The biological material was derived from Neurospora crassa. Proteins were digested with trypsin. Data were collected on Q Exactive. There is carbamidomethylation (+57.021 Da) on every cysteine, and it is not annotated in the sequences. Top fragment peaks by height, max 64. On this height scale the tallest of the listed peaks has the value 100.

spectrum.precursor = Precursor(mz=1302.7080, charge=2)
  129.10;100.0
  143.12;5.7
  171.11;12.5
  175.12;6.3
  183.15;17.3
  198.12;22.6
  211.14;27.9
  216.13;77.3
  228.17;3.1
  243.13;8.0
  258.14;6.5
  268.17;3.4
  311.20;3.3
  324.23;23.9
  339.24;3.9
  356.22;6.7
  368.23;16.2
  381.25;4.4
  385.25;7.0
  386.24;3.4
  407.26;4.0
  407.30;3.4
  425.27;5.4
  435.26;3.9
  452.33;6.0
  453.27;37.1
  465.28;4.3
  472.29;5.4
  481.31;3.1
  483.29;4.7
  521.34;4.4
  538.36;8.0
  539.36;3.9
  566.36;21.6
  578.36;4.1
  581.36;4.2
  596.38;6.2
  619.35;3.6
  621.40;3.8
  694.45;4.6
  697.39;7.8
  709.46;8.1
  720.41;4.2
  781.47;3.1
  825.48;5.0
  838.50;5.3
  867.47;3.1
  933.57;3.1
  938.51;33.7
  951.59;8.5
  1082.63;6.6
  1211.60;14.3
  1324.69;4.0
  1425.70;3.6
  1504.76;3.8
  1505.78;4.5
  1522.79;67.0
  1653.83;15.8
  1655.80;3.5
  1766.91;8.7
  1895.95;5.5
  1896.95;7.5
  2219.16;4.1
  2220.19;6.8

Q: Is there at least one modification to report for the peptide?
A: No modifications to list.

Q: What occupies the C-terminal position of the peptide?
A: Arginine, written R.

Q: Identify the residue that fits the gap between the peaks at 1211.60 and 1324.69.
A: Difference 113.09, in line with leucine or isoleucine (L/I) (residue mass 113.08).

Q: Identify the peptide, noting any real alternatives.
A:
#1 GLSKPLLELMPTLGTDAFTFSPIR (99%)

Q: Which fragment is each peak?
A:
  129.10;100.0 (?)
  143.12;5.7 (a(2))
  171.11;12.5 (b(2))
  175.12;6.3 (y(1))
  183.15;17.3 (?)
  198.12;22.6 (?)
  211.14;27.9 (?)
  216.13;77.3 (?)
  228.17;3.1 (?)
  243.13;8.0 (?)
  258.14;6.5 (b(3))
  268.17;3.4 (?)
  311.20;3.3 (?)
  324.23;23.9 (internal PLL)
  339.24;3.9 (internal KPL)
  356.22;6.7 (internal LLE)
  368.23;16.2 (b(4)-H2O)
  381.25;4.4 (?)
  385.25;7.0 (y(3))
  386.24;3.4 (b(4))
  407.26;4.0 (?)
  407.30;3.4 (?)
  425.27;5.4 (?)
  435.26;3.9 (?)
  452.33;6.0 (internal KPLL)
  453.27;37.1 (internal PLLE)
  465.28;4.3 (b(5)-H2O)
  472.29;5.4 (y(4))
  481.31;3.1 (?)
  483.29;4.7 (b(5))
  521.34;4.4 (?)
  538.36;8.0 (?)
  539.36;3.9 (?)
  566.36;21.6 (internal PLLEL)
  578.36;4.1 (b(6)-H2O)
  581.36;4.2 (?)
  596.38;6.2 (b(6))
  619.35;3.6 (y(5))
  621.40;3.8 (?)
  694.45;4.6 (?)
  697.39;7.8 (internal PLLELM)
  709.46;8.1 (b(7))
  720.41;4.2 (y(6))
  781.47;3.1 (?)
  825.48;5.0 (?)
  838.50;5.3 (b(8))
  867.47;3.1 (y(7))
  933.57;3.1 (b(9)-H2O)
  938.51;33.7 (y(8))
  951.59;8.5 (b(9))
  1082.63;6.6 (b(10))
  1211.60;14.3 (y(11))
  1324.69;4.0 (y(12))
  1425.70;3.6 (?)
  1504.76;3.8 (y(14)-H2O)
  1505.78;4.5 (y(14)-NH3)
  1522.79;67.0 (y(14))
  1653.83;15.8 (y(15))
  1655.80;3.5 (?)
  1766.91;8.7 (y(16))
  1895.95;5.5 (y(17))
  1896.95;7.5 (y(17) M+1)
  2219.16;4.1 (y(20))
  2220.19;6.8 (b(21))

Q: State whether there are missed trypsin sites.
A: None.

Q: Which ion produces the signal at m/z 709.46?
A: m/z 709.46 = b(7); the first 7 residues (GLSKPLL), charge 1+.